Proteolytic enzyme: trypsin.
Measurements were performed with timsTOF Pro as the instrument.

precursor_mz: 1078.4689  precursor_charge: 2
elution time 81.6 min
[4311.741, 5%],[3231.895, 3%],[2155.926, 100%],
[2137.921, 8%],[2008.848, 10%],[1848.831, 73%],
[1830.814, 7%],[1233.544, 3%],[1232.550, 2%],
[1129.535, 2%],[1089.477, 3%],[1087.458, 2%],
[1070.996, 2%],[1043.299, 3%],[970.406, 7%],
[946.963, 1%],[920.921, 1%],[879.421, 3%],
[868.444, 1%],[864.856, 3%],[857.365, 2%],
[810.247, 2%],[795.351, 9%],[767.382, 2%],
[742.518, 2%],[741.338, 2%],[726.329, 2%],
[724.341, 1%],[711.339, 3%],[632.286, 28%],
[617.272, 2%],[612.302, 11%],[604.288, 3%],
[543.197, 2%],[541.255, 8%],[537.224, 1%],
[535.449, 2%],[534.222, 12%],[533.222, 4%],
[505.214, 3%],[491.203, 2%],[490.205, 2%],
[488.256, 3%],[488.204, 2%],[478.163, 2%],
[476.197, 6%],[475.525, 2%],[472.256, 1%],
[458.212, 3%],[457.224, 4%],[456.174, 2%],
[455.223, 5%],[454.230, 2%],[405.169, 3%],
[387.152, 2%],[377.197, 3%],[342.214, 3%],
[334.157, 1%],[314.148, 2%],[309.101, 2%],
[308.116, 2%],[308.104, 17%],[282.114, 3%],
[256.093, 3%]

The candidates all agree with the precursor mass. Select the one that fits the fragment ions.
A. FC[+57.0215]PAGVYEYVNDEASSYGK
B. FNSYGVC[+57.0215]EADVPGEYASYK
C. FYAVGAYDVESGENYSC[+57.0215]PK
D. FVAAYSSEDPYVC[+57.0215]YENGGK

Result: A, FC[+57.0215]PAGVYEYVNDEASSYGK.

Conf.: confident
Labelled peaks: 454.230 -> y4, 541.255 -> y5 +S, 612.302 -> y6 +A, 741.338 -> y7 +E, 970.406 -> y9 +ND, 1232.550 -> y11 +YV, 1848.831 -> y17, 2008.848 -> y18 +C[+57.0215], 308.104 -> b2 +FC[+57.0215], 476.197 -> b4 +PA, 533.222 -> b5 +G, 632.286 -> b6 +V, 795.351 -> b7 +Y, 1087.458 -> b9 +EY, 1830.814 -> y17-H2O, 387.152 -> b3-H2O, 604.288 -> a6, 2155.926 -> precursor, 456.174 -> int(YEY)